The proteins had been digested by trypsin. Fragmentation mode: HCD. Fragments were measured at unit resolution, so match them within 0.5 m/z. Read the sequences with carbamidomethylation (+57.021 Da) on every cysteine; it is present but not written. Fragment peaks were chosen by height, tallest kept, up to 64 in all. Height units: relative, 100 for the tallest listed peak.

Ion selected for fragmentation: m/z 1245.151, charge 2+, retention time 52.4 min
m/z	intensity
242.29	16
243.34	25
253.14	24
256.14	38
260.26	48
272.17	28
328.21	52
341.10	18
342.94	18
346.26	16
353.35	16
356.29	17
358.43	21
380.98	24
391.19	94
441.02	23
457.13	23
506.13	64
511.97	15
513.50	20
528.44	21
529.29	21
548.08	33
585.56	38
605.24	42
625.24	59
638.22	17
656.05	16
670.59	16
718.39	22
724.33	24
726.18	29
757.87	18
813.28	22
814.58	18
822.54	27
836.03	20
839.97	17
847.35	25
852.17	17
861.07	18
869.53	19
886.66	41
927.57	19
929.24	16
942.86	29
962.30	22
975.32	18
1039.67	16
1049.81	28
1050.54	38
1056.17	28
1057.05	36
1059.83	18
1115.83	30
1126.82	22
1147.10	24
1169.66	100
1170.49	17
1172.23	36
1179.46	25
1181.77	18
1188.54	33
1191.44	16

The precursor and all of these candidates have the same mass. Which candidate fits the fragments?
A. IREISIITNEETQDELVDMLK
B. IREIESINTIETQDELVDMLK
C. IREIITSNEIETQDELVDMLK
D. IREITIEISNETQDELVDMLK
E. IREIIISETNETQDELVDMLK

IREIITSNEIETQDELVDMLK, candidate C. Matched b and y ions: 17 for A, 18 for B, 22 for C, 18 for D and 18 for E.

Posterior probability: 0.99
Identified fragments: 1169.66: b10, 391.19: y3, 506.13: y4, 625.24: b5, 260.26: y2, 605.24: y5, 886.66: b15++, 585.56: b10++, 1172.23: b20++, 1188.54: y20++, 726.18: b6, 847.35: y7, 253.14: b2-NH3, 813.28: b7, 962.30: y8, 718.39: y6, 927.57: b8, 1170.49: b10 isotope, 242.29: a2 or y2-H2O, 1191.44: y10